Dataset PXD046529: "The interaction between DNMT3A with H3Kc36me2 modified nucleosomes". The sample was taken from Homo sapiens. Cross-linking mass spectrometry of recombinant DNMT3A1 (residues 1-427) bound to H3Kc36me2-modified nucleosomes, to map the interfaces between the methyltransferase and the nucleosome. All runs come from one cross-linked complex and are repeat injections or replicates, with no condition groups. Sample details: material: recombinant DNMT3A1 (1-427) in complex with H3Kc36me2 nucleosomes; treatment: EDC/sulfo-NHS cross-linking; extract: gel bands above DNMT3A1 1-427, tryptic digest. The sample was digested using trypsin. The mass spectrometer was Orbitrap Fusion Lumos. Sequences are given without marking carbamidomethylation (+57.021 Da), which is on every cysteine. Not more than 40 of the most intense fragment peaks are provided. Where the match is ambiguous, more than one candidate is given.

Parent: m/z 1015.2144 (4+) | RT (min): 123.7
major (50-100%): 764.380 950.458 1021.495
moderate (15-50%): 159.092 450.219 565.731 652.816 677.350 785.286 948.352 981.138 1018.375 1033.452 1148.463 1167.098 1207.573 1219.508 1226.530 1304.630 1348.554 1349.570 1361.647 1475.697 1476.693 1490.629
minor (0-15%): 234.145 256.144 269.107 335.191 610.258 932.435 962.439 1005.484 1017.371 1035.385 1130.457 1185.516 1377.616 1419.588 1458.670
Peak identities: 234.145: y2 +SK | 335.191: y3 +T | 450.219: y4 +D | 677.350: y6 +NI | 764.380: y7 +S | 950.458: y8 +W | 1021.495: y9 +A | 1207.573: y10 +W | 1304.630: y11 +P | 652.816: y11++ | 1361.647: y12 +G | 1475.697: y13 +N | 269.107: b2 +HM | 785.286: b7 | 948.352: b8 +Y | 1035.385: b9 +S | 1148.463: b10 +I | 1219.508: b11 +A | 610.258: b11++ | 1348.554: b12 +E | 1419.588: b13 +A | 1490.629: b14 +A | 1033.452: b19++ | 1377.616: b26++ | 159.092: y3-H2O++ | 1458.670: y13-NH3 | 1017.371: b9-H2O | 1130.457: b10-H2O | 565.731: b10-H2O++ | 1226.530: b23-H2O++ | 1018.375: b9-H2O isotope | 1476.693: y13 isotope
Putative IDs:
1) HMNADTDYSIAEAAFNKGETAMTINGPWAWSNIDTSK, probability 99%
Error: +0.7 ppm
Cleavages seen: 21 of 36
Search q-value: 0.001
Taxon: Escherichia coli
Measured neutral mass: 4056.828 Da
Order not shown by the fragments: H1-M2, N3-D7, F15-E19, T20-I24, N32-I33, S36-K37